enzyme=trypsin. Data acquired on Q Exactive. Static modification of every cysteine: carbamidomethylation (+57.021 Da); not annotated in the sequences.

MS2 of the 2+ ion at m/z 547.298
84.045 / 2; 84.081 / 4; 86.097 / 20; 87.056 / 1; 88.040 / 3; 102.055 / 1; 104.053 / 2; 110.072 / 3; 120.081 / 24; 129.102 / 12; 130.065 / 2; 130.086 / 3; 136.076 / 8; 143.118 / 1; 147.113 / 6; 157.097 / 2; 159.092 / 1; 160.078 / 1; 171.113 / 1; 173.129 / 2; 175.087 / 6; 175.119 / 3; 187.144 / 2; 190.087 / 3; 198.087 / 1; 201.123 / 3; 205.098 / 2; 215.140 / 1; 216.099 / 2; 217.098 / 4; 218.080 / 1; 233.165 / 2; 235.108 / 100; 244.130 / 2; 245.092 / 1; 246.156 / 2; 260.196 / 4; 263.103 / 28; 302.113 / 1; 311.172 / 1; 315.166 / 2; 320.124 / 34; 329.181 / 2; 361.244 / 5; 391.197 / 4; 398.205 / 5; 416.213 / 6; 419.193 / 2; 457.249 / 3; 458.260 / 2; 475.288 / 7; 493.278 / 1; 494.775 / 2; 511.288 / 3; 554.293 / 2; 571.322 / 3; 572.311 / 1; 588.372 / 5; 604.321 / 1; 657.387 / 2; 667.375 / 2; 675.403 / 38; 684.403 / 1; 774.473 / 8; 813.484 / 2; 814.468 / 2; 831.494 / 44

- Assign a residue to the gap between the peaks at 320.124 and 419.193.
  The distance between the peaks is 99.069, which fits the residue mass of valine (V), 99.068.

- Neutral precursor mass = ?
  Using (m/z − 1.00728) × 2, the mass is 1092.581 Da.

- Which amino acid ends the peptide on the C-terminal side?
  Lysine, symbol K.

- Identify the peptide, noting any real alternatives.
  DFGVSINTIK (0.99)

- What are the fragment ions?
  147.113 y1; 260.196 y2; 361.244 y3; 475.288 y4; 588.372 y5; 675.403 y6; 774.473 y7; 831.494 y8; 263.103 b2; 320.124 b3; 419.193 b4; 129.102 y1-H2O; 130.086 y1-NH3; 458.260 y4-NH3; 657.387 y6-H2O; 813.484 y8-H2O; 814.468 y8-NH3; 245.092 b2-H2O; 302.113 b3-H2O; 88.040 a1; 235.108 a2; 391.197 a4; 157.097 internal GV; 173.129 internal SI-CO; 187.144 internal TI-CO; 198.087 internal NT-H2O; 201.123 internal SI; 205.098 internal FG; 215.140 internal TI; 216.099 internal NT; 244.130 internal GVS; 311.172 internal INT-H2O; 315.166 internal SIN; 329.181 internal INT; 416.213 internal SINT; 84.081 immonium K-NH3; 86.097 immonium L/I; 87.056 immonium N; 120.081 immonium F

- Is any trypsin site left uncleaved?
  No missed sites.

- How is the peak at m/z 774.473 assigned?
  The peak at m/z 774.473 comes from y7, that is, the last 7 residues (VSINTIK), charge 1+.

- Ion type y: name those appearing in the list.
  y1, y2, y3, y4, y5, y6, y7 and y8.

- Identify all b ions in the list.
  b2, b3 and b4.